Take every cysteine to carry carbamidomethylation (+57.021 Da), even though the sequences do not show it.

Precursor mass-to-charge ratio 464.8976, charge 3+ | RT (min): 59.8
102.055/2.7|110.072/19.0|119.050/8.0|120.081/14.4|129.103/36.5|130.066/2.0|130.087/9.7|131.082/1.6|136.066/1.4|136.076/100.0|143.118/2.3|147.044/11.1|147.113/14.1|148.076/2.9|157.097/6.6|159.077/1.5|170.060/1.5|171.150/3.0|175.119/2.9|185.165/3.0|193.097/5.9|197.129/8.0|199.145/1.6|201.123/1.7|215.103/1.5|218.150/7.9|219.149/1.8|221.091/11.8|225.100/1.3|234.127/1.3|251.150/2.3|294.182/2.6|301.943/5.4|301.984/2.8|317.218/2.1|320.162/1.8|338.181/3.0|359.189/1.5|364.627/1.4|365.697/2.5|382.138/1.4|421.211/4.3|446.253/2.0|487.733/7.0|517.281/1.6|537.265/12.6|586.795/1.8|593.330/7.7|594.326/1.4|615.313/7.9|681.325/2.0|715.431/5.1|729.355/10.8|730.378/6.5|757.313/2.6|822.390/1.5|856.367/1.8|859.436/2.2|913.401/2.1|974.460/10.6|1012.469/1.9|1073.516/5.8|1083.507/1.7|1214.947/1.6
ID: YGVVDEHFEVAK [near certain, 99%]
Elemental formula: C64H93N15O20
Theoretical neutral mass: 1391.6721 Da
Error: -0.8 ppm
Matched intensity: 75%
Protein's organism: Arabidopsis thaliana
Order not fixed by the main ion series: none
Ion assignments:
102.06 → imm. E
110.07 → imm. H
120.08 → imm. F
129.10 → y1-H2O
130.09 → y1-NH3
136.08 → imm. Y
147.11 → y1
157.10 → int GV
171.15 → int VV-CO
193.10 → a2
199.15 → int VV
201.12 → y2-NH3
215.10 → int VD
218.15 → y2
221.09 → b2
317.22 → y3
320.16 → b3
365.70 → y6++
382.14 → int DEH
421.21 → y7-H2O++
446.25 → y4
487.73 → y8++
537.27 → y9++
586.80 → y10++
593.33 → y5
615.31 → y11++
730.38 → y6
859.44 → y7
974.46 → y8
1073.52 → y9

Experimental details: Source organism: Arabidopsis thaliana. Sample details: strain: Columbia-0; genotype: wild type. Proteins were subjected to digestion with trypsin. The peptide ions were fragmented by HCD; the mass spectrometer was Q Exactive HF.